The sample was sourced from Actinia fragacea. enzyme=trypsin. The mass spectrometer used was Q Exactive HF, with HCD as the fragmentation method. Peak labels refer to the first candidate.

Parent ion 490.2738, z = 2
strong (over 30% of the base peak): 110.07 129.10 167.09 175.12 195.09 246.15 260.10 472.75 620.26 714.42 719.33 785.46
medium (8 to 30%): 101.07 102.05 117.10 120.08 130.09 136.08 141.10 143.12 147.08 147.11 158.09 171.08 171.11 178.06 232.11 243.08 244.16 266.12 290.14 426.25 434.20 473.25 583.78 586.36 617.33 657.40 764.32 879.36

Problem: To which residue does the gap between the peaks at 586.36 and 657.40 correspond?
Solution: The two peaks differ by 71.04; this matches alanine (A), residue mass 71.04.

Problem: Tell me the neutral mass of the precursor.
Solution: Neutral mass: 978.533 Da; formula: (m/z − 1.00728) × 2.

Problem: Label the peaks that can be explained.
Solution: 110.07 = imm(H), 158.09 = y1-NH3, 167.09 = a2, 175.12 = y1, 195.09 = b2, 266.12 = b3, 586.36 = y6, 657.40 = y7, 714.42 = y8, 785.46 = y9

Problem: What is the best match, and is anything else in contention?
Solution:
1) GHAGAIIAGGR 99%

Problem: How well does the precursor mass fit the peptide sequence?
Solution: Error -2.9 ppm vs. calculated m/z 490.2752.